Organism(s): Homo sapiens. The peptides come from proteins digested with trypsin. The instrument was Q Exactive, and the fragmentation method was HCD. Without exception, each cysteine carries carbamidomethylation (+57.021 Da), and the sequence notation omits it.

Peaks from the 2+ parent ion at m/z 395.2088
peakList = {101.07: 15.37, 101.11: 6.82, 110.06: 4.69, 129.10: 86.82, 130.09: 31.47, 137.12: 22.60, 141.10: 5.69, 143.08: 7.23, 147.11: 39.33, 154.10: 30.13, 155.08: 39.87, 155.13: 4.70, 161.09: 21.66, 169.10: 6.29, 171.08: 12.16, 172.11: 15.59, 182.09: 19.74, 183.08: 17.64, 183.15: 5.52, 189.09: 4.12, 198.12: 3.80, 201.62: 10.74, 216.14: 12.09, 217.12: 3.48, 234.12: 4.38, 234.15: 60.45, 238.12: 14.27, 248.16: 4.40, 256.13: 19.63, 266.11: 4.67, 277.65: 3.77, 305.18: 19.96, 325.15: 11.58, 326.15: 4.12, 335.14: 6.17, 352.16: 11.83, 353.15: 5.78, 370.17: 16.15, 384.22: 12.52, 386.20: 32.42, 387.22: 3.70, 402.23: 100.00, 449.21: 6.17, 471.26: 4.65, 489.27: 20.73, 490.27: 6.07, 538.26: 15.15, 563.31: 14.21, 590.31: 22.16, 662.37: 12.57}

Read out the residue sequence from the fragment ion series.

Converting the precursor at m/z 395.2088 (2+) to neutral mass gives 788.403 Da.

The y ions, taken from the C-terminus, build up from water plus a proton (19.018):
y1 147.11: +128.09 = K
y2 234.15: +87.04 = S
y3 305.18: +71.03 = A
y4 402.23: +97.05 = P
y5 489.27: +87.04 = S
y6 590.31: +101.04 = T
What remains between the final y ion and the whole peptide (MH+)? 199.10 = maybe A + Q; order not shown

That gives [199.10 Da]TSPASK; these steps do not settle the rest.

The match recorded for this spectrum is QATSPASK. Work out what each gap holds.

QA accounts for the 199.10 gap (calc. 199.096).
Whole peptide: calculated 788.403 Da, measured 788.403.

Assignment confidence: 99%
Ion assignments: a1 at 101.07 | imm. K at 101.11 | y1-H2O at 129.10 | y1-NH3 at 130.09 | internal-PA-CO at 141.10 | y1 at 147.11 | internal-TS-CO at 161.09 | internal-PA at 169.10 | internal-TS-H2O at 171.08 | a2 at 172.11 | b2-H2O at 182.09 | b2-NH3 at 183.08 | internal-TS at 189.09 | y4^2+ at 201.62 | y2-H2O at 216.14 | y2-NH3 at 217.12 | y2 at 234.15 | internal-SPA-H2O at 238.12 | internal-SPA at 256.13 | y3 at 305.18 | b4-H2O at 370.17 | y4-H2O at 384.22 | precursor-H2O^2+ at 386.20 | y4 at 402.23 | y5-H2O at 471.26 | y5 at 489.27 | b6-H2O at 538.26 | y6 at 590.31